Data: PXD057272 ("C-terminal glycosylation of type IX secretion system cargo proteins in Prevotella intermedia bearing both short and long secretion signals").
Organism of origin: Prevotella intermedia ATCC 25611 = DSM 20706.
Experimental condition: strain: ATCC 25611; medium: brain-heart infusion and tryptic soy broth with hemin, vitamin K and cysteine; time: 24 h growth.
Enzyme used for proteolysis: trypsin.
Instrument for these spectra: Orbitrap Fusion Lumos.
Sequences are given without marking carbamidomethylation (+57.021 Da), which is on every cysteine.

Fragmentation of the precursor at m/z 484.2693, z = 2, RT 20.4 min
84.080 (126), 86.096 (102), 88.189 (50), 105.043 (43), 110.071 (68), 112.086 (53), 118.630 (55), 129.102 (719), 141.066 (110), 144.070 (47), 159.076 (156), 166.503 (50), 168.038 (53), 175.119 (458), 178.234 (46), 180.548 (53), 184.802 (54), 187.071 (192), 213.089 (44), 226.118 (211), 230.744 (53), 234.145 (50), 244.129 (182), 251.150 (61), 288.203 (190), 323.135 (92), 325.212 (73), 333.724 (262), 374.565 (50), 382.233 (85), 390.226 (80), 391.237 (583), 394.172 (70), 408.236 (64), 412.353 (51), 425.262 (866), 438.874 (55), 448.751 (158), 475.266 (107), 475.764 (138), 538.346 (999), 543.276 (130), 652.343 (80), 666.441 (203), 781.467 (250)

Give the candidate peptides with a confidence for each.
ADDKLHIR (firm, 99%)

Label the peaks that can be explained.
y1: 175.119
y2: 288.203
y3: 425.262
y4: 538.346
y5: 666.441
y5++: 333.724
y6: 781.467
y6++: 391.237
y7++: 448.751
b2: 187.071
b5: 543.276
y3-NH3: 408.236
y5-NH3++: 325.212
y6-H2O++: 382.233
a2: 159.076
prec-H2O++: 475.266
int. DK: 244.129
int. LH: 251.150
K-NH3 immonium: 84.080
L/I immonium: 86.096
H immonium: 110.071
R-NH3 immonium: 112.086

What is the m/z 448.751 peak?
The identity of the m/z 448.751 peak is y7++: the last 7 residues (DDKLHIR), charge 2+.